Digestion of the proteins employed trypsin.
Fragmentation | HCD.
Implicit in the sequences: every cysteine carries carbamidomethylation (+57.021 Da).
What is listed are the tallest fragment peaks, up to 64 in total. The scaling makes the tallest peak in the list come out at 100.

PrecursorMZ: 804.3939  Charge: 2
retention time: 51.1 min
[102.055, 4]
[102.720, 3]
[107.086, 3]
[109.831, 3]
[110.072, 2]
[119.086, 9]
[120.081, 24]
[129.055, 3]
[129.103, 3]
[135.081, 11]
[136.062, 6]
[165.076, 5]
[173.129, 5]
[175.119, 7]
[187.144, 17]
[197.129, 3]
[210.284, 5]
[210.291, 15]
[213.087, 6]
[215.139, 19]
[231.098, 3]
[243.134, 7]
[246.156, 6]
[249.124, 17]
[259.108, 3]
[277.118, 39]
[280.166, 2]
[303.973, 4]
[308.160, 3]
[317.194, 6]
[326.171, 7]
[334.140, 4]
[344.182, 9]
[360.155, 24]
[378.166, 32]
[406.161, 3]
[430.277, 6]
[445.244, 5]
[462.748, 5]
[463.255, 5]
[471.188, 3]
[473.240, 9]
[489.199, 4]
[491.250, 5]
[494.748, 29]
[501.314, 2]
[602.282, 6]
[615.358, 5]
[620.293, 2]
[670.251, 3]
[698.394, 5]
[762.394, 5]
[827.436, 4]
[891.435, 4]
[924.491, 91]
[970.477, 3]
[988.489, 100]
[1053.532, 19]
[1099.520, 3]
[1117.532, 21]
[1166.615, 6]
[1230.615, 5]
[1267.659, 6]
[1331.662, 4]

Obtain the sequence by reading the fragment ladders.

For precursor m/z 804.3939 and charge 2+: neutral mass 1606.773 Da.

y ladder, read from the C-terminal end, beginning with water plus a proton (19.018):
y1 175.119: +156.101 = R
y2 246.156: +71.037 = A
y3 317.194: +71.038 = A
y4 430.277: +113.083 = L/I
y5 501.314: +71.037 = A
y6 615.358: +114.044 = N
y7 762.394: +147.036 = M(+15.99)
y8 891.435: +129.041 = E
y9 988.489: +97.054 = P
y10 1117.532: +129.043 = E
y11 1230.615: +113.083 = L/I
y12 1331.662: +101.047 = T
Mass difference, last y ion to MH+: 276.12 = tentatively E + F, order unknown

b ions: N-terminus first, starting mass one proton (1.007):
b2 277.118: +276.111 = tentatively E + F, order unknown
b3 378.166: +101.048 = T
b4 491.250: +113.084 = L/I
b5 620.293: +129.043 = E

Partial sequence: [276.111 Da]TLEPEM[+15.9949]NALAAR. Leu and Ile weigh the same, so both are written L.

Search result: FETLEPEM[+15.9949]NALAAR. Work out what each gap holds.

FE weighs 276.111, for the gap of 276.111.
The whole peptide comes to 1606.766 Da, against 1606.773 measured.

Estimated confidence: confident, 99%
Identified fragments: 175.119 [y1+], 246.156 [y2+], 317.194 [y3+], 430.277 [y4+], 501.314 [y5+], 615.358 [y6+], 762.394 [y7+], 891.435 [y8+], 988.489 [y9+], 494.748 [y9++], 1117.532 [y10+], 1230.615 [y11+], 1331.662 [y12+], 277.118 [b2+], 378.166 [b3+], 491.250 [b4+], 620.293 [b5+], 698.394 [y7-CH4SO+], 827.436 [y8-CH4SO+], 924.491 [y9-CH4SO+], 970.477 [y9-H2O+], 462.748 [y9-CH4SO++], 1053.532 [y10-CH4SO+], 1099.520 [y10-H2O+], 1166.615 [y11-CH4SO+], 1267.659 [y12-CH4SO+], 259.108 [b2-H2O+], 360.155 [b3-H2O+], 473.240 [b4-H2O+], 602.282 [b5-H2O+], 249.124 [a2+], 463.255 [a4+], 187.144 [internal TL-CO], 197.129 [internal TL-H2O], 213.087 [internal ET-H2O], 215.139 [internal TL], 231.098 [internal ET], 243.134 [internal LE], 326.171 [internal ETL-H2O], 344.182 [internal ETL], 102.055 [Imm-E], 120.081 [Imm-F]